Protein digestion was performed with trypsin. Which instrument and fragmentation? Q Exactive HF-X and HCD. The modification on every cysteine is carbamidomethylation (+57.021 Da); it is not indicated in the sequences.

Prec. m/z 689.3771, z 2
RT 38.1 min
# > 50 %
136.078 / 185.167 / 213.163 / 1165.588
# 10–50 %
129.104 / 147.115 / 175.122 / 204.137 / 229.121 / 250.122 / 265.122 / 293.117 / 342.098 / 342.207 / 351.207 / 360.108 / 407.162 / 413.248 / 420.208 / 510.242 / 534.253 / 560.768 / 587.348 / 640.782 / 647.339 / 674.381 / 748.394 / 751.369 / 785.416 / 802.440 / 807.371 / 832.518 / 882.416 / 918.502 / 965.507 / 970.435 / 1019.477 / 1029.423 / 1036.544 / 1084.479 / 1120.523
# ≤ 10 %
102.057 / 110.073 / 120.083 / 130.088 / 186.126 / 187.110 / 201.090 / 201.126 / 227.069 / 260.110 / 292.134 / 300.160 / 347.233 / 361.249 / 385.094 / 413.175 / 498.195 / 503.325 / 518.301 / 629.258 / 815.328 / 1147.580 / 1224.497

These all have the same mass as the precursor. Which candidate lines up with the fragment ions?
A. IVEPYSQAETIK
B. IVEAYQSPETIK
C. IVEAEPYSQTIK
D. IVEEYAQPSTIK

Candidate B, IVEAYQSPETIK.

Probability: 0.99
Annotation: 136.078 [immonium Y] | 185.167 [a2] | 213.163 [b2] | 1165.588 [y10] | 674.381 [y6] | 965.507 [y8] | 1036.544 [y9] | 587.348 [y5] | 802.440 [y7] | 342.207 [b3] | 147.115 [y1] | 129.104 [y1-H2O] | 785.416 [y7-NH3] | 413.248 [b4] | 229.121 [internal-VE] | 300.160 [internal-VEA] | 130.088 [y1-NH3] | 1147.580 [y10-H2O] | 201.090 [internal-EA] | 292.134 [internal-YQ] | 201.126 [internal-VE-CO] | 361.249 [y3] | 102.057 [immonium E]
Likely interfering peptide: YENYCLNGGMR, 2+, precursor 688.80. Ions: 175.122 [y1] | 293.117 [b2] | 407.162 [b3] | 420.208 [y4] | 534.253 [y5] | 647.339 [y6] | 807.371 [y7] | 970.435 [y8] | 1084.479 [y9]